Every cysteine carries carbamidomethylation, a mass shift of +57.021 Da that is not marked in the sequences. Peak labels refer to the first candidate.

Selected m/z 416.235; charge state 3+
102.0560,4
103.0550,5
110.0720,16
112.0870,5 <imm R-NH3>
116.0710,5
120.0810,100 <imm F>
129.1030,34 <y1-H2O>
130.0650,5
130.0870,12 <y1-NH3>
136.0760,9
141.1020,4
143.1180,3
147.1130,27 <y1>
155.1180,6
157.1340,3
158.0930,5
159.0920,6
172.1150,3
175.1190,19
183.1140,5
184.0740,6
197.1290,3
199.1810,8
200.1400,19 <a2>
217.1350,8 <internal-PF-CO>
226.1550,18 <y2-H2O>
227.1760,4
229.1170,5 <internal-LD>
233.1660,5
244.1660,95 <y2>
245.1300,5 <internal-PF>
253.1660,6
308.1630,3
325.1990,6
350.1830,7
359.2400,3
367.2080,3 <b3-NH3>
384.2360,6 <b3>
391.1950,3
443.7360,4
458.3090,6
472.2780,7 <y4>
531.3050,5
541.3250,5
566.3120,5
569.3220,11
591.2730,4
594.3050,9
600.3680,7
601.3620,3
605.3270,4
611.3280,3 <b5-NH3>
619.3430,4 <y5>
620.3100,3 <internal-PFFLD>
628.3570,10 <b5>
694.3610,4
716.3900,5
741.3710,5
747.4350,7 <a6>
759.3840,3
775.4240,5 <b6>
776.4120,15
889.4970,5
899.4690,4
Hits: {"NIRPFFLDPK": 0.99}
Modifications: none
Monoisotopic mass: 1245.6870 Da
Explained intensity: 59%
Backbone bonds with an ion: 5 of 9
Protein match: MBOAT family protein (NCU06194, Q7SBH9)
Position in protein: 401-410
Protein's organism: Neurospora crassa
Neutral mass: 1245.683 Da

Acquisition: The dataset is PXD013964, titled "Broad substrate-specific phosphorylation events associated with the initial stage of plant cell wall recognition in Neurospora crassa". The sample derives from Neurospora crassa. Experimental condition: strain: FGSC 2489; genotype: wild type; medium: Vogel's salts, pre-grown on 2% sucrose; treatment: D-galacturonic acid + L-rhamnose; dose: 1 mM each; time: 2 minute. The peptides result from digestion with trypsin. Mass spectrometer: Q Exactive.